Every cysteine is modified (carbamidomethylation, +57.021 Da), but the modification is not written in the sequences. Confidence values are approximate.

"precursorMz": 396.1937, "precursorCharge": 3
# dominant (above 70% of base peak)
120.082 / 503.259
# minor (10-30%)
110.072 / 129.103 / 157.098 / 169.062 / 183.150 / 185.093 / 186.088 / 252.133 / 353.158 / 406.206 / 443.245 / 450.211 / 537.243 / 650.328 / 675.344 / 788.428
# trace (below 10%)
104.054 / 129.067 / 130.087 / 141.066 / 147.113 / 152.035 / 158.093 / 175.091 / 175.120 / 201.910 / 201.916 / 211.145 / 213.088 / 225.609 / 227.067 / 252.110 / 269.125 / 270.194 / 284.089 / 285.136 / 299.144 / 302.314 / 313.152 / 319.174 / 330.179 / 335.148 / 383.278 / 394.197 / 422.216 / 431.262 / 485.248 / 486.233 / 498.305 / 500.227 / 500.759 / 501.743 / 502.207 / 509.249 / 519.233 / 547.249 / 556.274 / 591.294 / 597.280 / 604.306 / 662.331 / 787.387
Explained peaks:
175.120: y1 +R
319.174: y3 +SG
406.206: y4 +S
503.259: y5 +P
252.133: y5 2+
650.328: y6 +F
787.387: y7 +H
394.197: y7 2+
501.743: y9 2+ +TN
185.093: b2 +SP
537.243: b5 +TNH
269.125: b5 2+
158.093: y1-NH3
485.248: y5-H2O
486.233: y5-NH3
519.233: b5-H2O
157.098: a2
509.249: a5
252.110: internal NH
285.136: internal HF
313.152: internal PTN
335.148: internal TNH-H2O
353.158: internal TNH
450.211: internal PTNH
500.227: internal TNHF
597.280: internal PTNHF
110.072: immonium H
120.082: immonium F
Peptide matches: {"SPTNHFPSSGR": 0.99}
Chemical formula: C50H75N17O17
Calculated mass: 1185.5527 Da
Matched intensity: 60%
Bond coverage: 7 of 10

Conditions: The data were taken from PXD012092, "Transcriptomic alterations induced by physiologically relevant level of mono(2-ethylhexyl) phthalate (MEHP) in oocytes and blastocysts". Species: Bos taurus. The sample was digested using trypsin. The instrument was Q Exactive.